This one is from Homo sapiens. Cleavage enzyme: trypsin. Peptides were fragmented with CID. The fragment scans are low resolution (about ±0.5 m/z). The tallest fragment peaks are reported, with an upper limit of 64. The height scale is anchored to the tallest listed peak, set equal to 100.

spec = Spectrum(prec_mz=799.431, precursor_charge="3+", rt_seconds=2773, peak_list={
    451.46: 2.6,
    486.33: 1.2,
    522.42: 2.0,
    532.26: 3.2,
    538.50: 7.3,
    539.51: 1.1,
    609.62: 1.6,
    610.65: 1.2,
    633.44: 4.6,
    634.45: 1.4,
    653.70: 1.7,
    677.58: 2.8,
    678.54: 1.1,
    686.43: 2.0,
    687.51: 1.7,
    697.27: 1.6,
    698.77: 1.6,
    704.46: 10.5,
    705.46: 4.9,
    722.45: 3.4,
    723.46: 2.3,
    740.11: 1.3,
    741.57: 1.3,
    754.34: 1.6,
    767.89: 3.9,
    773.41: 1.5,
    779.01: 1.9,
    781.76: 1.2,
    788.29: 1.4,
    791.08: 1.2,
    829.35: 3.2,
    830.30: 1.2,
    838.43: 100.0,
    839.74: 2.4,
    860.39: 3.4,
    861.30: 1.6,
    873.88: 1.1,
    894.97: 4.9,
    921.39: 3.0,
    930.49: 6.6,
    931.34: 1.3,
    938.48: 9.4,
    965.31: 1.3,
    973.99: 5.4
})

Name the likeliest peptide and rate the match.
SSEFASIPANSSRPLSNISK(tmtpro)
Probability correct: 99%

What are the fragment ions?
b5	522.42
y2	538.50
y2 M+1	539.51
b7-H2O	704.46
b7-H2O M+1	705.46
b7	722.45
y13 2+	838.43
y15 2+	938.48

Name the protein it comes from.
G2 and S phase-expressed protein 1 (GTSE1, Q9NYZ3), residues 353 to 372.

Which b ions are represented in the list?
b5 and b7.

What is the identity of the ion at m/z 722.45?
m/z 722.45 = b7; the first 7 residues (SSEFASI), charge 1+.